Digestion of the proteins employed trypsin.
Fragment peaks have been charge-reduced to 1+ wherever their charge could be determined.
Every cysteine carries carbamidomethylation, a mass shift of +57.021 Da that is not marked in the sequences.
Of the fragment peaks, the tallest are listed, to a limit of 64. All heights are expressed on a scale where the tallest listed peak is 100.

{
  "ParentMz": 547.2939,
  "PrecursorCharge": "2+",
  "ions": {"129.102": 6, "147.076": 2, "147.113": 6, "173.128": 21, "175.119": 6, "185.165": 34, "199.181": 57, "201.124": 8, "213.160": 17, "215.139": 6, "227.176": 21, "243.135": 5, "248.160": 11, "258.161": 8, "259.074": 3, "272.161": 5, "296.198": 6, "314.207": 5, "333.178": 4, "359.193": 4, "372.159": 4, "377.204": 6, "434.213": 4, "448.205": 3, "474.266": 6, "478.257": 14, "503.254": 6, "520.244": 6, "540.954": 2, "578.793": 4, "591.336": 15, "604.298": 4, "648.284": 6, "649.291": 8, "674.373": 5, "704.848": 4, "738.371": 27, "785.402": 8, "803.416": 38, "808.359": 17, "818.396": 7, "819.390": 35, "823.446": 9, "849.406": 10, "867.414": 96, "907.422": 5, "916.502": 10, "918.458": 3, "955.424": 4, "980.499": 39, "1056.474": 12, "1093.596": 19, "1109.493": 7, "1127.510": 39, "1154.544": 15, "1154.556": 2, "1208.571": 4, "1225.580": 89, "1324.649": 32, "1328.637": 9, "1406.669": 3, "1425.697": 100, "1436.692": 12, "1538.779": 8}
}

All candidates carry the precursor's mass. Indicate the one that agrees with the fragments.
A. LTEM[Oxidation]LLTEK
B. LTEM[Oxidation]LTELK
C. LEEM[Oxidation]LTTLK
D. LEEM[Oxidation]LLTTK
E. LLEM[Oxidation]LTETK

LLEM[Oxidation]LTETK, option E.

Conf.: 0.99
Explained peaks: 129.102 is y1-H2O+; 147.113 is y1+; 199.181 is a2+; 227.176 is b2+; 248.160 is y2+; 359.193 is y3-H2O+; 377.204 is y3+; 434.213 is y7++; 503.254 is b4+; 591.336 is y5+; 674.373 is y6-CH4SO+; 738.371 is y6+; 803.416 is y7-CH4SO+; 849.406 is y7-H2O+; 867.414 is y7+; 916.502 is y8-CH4SO+; 980.499 is y8+